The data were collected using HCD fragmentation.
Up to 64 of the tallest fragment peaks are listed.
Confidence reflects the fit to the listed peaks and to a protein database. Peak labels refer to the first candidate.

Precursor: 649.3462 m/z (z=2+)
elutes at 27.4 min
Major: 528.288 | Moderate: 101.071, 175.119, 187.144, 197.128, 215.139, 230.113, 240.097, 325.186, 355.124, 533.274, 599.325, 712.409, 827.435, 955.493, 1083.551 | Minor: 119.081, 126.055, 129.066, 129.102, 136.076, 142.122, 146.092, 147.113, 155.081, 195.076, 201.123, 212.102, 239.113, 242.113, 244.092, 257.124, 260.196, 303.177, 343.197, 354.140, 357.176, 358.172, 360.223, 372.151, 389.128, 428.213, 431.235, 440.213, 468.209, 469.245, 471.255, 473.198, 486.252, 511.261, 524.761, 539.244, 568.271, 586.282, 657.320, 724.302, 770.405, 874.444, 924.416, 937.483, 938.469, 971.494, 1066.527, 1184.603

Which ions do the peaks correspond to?
101.071 = Imm-Q, 175.119 = y_1, 187.144 = a_2, 197.128 = b_2-H2O, 212.102 = int. TQ-H2O, 215.139 = b_2, 230.113 = int. TQ, 244.092 = int. QD, 257.124 = int. QQ, 303.177 = y_2, 325.186 = b_3-H2O, 343.197 = b_3, 357.176 = int. QDL, 358.172 = int. TQQ, 372.151 = int. QQD, 428.213 = int. QDLA, 431.235 = y_3, 469.245 = y_8-H2O 2+, 471.255 = b_4, 473.198 = int. TQQD, 511.261 = y_4-NH3, 528.288 = y_4, 533.274 = y_9-H2O 2+, 568.271 = b_5-H2O, 586.282 = b_5, 599.325 = y_5, 712.409 = y_6, 770.405 = b_7, 827.435 = y_7, 937.483 = y_8-H2O, 938.469 = y_8-NH3, 955.493 = y_8, 1066.527 = y_9-NH3, 1083.551 = y_9, 1184.603 = y_10

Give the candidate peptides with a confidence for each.
ITQQDLAPQQR
Confidence in the match: 0.99

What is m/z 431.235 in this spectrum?
m/z 431.235 is y_3: the last 3 residues (QQR), charge 1+.